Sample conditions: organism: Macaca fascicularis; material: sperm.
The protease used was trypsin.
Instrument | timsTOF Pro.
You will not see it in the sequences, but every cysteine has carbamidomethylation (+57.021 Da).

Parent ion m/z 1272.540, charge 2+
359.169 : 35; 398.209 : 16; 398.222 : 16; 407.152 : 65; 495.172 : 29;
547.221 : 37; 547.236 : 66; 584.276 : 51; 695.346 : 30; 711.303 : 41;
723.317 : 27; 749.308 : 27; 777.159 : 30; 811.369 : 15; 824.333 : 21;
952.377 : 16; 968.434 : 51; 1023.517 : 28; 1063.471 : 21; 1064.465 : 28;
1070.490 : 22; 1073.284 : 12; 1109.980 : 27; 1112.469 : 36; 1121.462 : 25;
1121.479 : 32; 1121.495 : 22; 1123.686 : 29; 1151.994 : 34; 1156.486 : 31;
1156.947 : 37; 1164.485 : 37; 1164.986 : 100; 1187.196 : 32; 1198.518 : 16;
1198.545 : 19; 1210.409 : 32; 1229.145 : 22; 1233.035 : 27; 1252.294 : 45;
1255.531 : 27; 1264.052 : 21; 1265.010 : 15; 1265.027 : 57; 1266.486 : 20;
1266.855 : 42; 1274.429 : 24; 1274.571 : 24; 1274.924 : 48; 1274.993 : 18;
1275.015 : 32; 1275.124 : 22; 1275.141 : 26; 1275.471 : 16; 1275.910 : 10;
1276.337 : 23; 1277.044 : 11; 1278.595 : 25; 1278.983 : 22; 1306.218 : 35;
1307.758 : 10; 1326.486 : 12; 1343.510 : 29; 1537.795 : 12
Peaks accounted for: 547.24 y5, 824.33 y7 +NY, 952.38 y8 +Q, 398.22 b3 +FHL, 584.28 b5 +GE, 968.43 b9, 1063.47 b18 2+, 1164.49 b20 2+ +DS, 1112.47 b19-NH3 2+, 1264.05 p-NH3 2+, 1164.99 b20 2+ 13C
ID: FHLGEPEASTQFM[Oxidation]TQNYQDSPT - leaning, 75%
Measured neutral mass: 2543.065 Da